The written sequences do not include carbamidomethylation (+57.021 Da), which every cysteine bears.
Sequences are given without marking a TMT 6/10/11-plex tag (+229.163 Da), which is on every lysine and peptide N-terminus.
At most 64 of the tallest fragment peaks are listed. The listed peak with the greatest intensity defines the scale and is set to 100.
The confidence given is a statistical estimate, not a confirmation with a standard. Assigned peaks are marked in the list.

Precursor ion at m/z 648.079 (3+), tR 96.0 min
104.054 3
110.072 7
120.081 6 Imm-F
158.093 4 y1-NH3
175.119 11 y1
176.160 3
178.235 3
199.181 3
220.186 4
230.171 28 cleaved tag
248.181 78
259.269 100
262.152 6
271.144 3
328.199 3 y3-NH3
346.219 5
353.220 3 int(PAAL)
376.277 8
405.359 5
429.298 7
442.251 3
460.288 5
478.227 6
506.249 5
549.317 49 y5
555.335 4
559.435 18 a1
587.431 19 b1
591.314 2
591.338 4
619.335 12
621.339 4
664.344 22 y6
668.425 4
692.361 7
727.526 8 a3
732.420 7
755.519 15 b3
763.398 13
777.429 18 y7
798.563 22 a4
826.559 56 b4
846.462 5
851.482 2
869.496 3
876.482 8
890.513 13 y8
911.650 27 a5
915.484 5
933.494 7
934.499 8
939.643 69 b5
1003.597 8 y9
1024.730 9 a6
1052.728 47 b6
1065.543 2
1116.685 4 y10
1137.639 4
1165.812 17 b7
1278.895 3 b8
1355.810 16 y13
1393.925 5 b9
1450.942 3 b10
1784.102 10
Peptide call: KPAALIILDGFGLR 99%
PTMs: only the fixed ones
Share of listed intensity explained: 58%
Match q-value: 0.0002
Protein: 2,3-bisphosphoglycerate-independent phosphoglycerate mutase (gpmI, P39773)
Protein positions: 4-17
Measured neutral mass: 1941.215 Da
Residues the ladder does not order: P2-A3, F11-L13

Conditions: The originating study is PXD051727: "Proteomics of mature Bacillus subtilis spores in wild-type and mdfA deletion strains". Material from Bacillus subtilis PY79 was analysed. Proteins were digested with trypsin. Note that the instrument was Orbitrap Fusion.